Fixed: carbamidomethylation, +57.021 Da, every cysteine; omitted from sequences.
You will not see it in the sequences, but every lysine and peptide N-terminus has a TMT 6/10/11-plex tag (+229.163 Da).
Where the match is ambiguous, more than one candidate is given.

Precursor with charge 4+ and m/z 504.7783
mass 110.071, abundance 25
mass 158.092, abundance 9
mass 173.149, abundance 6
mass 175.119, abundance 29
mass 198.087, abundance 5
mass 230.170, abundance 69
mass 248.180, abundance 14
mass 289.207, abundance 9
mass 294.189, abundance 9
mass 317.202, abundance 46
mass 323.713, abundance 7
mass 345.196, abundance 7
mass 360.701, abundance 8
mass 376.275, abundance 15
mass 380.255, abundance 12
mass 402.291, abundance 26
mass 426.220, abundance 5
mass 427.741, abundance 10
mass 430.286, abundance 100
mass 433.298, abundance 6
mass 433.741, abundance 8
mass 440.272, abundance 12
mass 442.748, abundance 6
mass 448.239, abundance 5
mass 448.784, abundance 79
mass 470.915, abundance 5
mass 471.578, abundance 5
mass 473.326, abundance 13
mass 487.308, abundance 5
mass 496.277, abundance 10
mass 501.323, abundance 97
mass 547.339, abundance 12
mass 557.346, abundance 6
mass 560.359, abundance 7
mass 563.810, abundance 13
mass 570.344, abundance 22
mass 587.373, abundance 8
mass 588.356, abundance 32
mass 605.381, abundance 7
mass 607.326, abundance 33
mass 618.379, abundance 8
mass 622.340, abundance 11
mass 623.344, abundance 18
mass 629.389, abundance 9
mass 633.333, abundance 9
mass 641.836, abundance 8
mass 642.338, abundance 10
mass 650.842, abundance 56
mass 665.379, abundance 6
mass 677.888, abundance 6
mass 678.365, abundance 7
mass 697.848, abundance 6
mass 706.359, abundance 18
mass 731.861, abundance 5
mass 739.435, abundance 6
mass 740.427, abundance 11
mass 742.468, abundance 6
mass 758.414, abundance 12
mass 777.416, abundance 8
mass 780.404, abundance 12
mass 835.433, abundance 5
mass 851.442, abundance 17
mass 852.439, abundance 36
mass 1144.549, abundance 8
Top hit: SLASQSSDDHLNKR (0.99)
Chemical formula: C78[13C]8H144N24[15N]2O29 | Calculated monoisotopic mass: 2015.0802 Da | Error: +1.9 ppm | Explained intensity: 68% | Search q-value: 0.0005 | Precursor neutral mass: 2015.084 Da | Order taken from the database: N12-K13
Fragment matches: imm H = 110.071, y1-NH3 = 158.092, y1 = 175.119, cleaved tag = 230.170, a1 = 289.207, b1 = 317.202, y3++ = 323.713, y4++ = 380.255, a2 = 402.291, b2 = 430.286, y5-NH3++ = 440.272, y5++ = 448.784, a3 = 473.326, b3 = 501.323, a4 = 560.359, y7++ = 563.810, b4-H2O = 570.344, b4 = 588.356, y8++ = 607.326, y3-NH3 = 629.389, y9-H2O++ = 641.836, y9-H2O++ M+1 = 642.338, y9++ = 650.842, y10-NH3++ = 706.359, y4-NH3 = 742.468

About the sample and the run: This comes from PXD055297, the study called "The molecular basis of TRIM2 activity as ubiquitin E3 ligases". The study's record names Homo sapiens and Mus musculus. Conditions of this sample: method: TMT isobaric labelling, high pH reversed-phase fractionation, nanoLC-MS/MS DDA; fraction: fraction 11. The sample was digested using trypsin. For these spectra the fragmentation method was HCD.